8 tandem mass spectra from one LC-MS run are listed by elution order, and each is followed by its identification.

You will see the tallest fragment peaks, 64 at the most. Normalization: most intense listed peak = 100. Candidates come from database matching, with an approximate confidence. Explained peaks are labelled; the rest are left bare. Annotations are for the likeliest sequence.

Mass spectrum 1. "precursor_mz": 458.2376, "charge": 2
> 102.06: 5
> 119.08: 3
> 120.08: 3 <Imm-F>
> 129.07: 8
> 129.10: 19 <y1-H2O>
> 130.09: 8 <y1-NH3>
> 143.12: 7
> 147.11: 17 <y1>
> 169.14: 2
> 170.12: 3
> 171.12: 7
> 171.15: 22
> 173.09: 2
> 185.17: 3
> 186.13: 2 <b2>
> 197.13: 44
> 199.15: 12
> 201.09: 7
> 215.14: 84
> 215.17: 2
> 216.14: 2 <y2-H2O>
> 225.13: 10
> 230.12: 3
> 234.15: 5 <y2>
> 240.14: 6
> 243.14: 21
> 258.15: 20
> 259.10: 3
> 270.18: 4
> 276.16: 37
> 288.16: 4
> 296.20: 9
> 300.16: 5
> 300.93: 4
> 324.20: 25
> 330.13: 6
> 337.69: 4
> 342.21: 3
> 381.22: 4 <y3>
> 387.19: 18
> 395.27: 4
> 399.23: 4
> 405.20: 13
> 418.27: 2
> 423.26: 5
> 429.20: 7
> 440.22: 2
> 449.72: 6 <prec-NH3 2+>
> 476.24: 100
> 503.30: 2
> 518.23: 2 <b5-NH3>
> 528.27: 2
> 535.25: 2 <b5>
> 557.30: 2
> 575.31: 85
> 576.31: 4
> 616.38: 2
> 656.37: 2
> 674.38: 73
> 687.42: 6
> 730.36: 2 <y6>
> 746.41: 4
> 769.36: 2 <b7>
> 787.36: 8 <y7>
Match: KGSFDFSK (90%)
PTMs: none
Stretches of unproven order: S3-D5

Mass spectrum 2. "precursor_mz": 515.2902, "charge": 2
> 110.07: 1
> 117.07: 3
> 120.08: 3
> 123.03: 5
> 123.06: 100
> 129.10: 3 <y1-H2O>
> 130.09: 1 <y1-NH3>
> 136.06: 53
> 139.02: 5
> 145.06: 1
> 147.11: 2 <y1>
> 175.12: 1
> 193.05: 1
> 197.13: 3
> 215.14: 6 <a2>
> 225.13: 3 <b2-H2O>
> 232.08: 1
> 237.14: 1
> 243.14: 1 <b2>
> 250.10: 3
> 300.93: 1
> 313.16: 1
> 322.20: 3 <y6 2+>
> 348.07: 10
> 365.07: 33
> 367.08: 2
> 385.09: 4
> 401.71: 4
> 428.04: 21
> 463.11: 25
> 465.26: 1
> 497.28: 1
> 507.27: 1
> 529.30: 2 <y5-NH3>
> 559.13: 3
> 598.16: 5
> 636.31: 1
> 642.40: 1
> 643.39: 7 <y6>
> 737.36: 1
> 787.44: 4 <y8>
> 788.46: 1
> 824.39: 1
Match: ELGSPSQIAK (90%)
PTMs: none
Stretches of unproven order: E1-L2, G3-S4, P5-A9

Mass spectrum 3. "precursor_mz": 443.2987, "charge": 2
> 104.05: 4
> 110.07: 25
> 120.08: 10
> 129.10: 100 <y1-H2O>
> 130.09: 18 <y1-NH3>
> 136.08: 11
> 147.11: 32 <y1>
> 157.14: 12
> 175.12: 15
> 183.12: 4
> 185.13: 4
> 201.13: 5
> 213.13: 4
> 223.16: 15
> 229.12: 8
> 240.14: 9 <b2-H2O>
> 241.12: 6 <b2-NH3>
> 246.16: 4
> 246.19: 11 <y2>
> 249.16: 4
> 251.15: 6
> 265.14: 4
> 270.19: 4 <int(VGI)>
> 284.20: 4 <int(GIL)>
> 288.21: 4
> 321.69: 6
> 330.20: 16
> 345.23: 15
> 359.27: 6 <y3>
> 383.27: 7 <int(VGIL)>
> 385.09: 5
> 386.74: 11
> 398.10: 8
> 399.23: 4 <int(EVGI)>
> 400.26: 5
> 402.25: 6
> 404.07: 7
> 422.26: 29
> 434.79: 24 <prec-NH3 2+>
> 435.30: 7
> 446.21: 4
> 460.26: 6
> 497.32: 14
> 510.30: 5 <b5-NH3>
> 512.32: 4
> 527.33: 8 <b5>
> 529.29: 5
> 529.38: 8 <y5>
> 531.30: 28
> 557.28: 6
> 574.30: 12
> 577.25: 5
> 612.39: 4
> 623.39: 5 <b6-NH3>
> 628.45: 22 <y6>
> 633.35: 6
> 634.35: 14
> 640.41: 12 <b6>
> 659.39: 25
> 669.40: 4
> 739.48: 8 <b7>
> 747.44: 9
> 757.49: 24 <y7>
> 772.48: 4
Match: KEVGILVK (99%)
PTMs: none
Stretches of unproven order: G4-I5

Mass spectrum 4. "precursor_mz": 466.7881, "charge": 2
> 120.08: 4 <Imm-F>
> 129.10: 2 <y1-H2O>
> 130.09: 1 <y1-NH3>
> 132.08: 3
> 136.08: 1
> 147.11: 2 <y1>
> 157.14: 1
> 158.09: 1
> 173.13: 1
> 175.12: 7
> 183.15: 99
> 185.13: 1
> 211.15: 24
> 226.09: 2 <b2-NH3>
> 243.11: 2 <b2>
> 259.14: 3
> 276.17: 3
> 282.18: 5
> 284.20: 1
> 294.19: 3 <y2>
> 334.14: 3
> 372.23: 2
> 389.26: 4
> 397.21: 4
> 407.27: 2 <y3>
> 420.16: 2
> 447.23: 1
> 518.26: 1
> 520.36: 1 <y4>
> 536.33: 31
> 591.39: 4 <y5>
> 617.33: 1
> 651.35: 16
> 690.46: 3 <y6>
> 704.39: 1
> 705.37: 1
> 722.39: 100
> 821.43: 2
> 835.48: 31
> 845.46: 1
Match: NQVALLFK (90%)
PTMs: none
Stretches of unproven order: N1-Q2

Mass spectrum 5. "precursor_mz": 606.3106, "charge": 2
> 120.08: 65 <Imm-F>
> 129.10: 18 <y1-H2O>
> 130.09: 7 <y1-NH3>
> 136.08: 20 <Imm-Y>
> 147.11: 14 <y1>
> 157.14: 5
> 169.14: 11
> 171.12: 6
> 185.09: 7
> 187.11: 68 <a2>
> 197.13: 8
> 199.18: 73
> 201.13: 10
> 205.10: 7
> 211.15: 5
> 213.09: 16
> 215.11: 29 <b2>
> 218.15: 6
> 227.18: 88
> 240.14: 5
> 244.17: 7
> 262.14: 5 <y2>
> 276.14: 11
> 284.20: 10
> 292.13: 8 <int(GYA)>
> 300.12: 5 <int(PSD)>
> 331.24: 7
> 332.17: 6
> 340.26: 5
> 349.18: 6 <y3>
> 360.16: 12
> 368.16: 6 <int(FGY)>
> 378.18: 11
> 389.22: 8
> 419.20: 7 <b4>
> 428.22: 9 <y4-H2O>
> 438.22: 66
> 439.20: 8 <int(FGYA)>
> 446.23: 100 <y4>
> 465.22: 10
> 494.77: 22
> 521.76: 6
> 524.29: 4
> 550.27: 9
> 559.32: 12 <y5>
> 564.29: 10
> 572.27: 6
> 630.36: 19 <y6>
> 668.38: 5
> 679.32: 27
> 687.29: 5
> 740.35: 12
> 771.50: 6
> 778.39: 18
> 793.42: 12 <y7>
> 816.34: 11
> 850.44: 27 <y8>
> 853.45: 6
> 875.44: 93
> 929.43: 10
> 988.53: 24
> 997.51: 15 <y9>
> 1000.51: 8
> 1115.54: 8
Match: DVFGYAIPSDK (99%)
PTMs: none
Stretches of unproven order: D1-V2

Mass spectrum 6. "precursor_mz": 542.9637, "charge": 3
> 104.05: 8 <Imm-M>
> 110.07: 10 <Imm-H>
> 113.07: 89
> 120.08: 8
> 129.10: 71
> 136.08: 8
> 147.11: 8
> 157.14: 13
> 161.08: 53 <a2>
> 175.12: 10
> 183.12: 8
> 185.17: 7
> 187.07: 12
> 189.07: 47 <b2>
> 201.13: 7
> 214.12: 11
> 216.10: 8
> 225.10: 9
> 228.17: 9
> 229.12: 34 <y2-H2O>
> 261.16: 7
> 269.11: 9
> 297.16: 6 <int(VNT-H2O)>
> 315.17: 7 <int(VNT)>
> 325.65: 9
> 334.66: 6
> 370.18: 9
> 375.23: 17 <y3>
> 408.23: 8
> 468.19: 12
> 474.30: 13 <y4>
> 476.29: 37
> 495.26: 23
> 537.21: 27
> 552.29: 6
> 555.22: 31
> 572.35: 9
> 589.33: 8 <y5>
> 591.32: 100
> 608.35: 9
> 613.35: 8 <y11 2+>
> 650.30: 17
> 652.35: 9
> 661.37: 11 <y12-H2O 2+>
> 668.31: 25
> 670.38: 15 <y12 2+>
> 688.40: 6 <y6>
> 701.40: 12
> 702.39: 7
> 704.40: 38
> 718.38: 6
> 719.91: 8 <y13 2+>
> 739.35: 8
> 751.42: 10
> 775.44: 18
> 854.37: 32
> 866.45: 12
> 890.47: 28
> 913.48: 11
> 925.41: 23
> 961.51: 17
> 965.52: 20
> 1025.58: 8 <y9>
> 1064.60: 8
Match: GMVNTVSHLVDVKEV (99%)
PTMs: none
Stretches of unproven order: G1-M2, T5-V6, S7-L9, K13-V15
Apparently also in the isolation window: HSNESIADAIDSTLR, charge 3, m/z 543.61; its peaks: y1 175.12, b2 225.10, b4 468.19, y4 476.29, b5 555.22, y5 591.32, b6 668.31, y6 704.40, b7 739.35, y7 775.44, b8 854.37, y8 890.47, b9 925.41, y9 961.51

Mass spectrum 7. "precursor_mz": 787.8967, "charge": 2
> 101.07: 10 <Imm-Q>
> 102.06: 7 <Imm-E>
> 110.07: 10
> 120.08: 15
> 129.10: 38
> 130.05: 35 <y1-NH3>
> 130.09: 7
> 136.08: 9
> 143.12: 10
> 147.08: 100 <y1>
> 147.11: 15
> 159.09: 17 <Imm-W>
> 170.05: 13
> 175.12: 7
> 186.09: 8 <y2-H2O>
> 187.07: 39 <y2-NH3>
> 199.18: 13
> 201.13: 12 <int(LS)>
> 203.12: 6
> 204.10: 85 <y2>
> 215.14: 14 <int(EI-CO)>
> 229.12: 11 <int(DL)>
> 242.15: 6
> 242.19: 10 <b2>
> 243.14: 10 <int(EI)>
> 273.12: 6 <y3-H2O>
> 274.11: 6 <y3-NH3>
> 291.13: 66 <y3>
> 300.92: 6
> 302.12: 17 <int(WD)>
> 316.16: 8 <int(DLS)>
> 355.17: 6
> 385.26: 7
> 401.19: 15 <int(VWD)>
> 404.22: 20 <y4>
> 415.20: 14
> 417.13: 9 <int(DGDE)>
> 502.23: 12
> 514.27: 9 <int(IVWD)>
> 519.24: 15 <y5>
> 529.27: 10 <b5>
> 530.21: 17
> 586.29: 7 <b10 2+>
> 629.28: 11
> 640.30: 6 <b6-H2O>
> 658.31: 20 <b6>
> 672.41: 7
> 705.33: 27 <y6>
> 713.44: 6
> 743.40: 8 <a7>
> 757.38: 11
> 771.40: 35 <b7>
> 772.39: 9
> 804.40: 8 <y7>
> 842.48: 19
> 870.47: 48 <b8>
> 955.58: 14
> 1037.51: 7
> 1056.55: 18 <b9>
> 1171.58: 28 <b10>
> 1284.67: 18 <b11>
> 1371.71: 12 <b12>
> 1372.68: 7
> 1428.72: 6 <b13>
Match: LKDGDEIVWDLSGQ (98%)
PTMs: none
Stretches of unproven order: L1-K2, D3-D5

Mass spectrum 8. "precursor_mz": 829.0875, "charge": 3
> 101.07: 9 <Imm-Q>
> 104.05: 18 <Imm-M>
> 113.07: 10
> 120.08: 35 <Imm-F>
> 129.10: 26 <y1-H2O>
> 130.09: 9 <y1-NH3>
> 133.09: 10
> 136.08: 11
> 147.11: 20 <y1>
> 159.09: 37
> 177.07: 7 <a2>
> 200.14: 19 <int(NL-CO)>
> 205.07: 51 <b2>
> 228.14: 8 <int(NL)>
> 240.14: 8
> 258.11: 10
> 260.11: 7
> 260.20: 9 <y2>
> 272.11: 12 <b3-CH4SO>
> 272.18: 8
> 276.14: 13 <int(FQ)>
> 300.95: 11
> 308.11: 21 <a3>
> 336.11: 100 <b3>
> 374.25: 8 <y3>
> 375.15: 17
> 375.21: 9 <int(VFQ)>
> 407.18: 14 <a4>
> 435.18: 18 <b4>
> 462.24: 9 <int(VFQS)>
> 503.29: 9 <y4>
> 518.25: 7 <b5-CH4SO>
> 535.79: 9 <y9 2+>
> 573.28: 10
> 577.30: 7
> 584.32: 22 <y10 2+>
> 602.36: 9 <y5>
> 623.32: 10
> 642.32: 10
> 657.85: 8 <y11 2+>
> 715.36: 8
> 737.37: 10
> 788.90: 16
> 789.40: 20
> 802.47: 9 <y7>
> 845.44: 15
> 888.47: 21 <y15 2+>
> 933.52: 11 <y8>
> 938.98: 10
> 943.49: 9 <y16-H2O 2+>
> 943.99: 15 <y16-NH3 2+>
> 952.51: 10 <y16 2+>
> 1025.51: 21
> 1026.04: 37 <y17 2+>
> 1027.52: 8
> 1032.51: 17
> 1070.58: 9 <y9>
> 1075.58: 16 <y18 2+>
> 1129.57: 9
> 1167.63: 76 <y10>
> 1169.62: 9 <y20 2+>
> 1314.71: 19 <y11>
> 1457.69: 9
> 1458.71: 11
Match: M[Oxidation]GMVFQSFNLFPHMTVVENLK (90%); or MGM[Oxidation]VFQSFNLFPHMTVVENLK (5%)
These differ only in where the modification sits.
PTMs: oxidation on M1
Stretches of unproven order: S7-L10, T15-V16

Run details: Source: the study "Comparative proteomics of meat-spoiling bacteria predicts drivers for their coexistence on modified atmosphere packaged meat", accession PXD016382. Sample details: material: bacterial cells; medium: meat simulation medium; time: exponential growth phase. Enzymatic digestion was performed using trypsin. Spectra were acquired by HCD fragmentation; the instrument was Q Exactive HF-X.